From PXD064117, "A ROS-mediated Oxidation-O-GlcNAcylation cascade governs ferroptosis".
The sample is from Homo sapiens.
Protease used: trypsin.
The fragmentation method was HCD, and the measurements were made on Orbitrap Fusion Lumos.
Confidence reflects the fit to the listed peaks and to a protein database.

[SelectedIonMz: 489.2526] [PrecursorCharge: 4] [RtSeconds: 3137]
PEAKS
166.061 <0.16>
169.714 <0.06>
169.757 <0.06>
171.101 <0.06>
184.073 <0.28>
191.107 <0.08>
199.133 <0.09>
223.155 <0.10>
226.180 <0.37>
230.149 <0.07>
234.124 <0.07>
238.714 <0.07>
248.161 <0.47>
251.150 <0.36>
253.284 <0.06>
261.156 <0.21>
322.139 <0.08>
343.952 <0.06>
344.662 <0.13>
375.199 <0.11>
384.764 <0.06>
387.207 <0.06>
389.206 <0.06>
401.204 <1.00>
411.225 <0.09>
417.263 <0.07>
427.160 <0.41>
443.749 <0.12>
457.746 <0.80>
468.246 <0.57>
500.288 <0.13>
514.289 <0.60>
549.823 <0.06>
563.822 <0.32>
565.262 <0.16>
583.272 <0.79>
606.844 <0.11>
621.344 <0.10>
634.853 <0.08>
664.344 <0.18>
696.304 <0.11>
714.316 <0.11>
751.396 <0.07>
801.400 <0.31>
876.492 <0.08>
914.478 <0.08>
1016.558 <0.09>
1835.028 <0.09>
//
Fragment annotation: none
Possible identities: no peptide assigned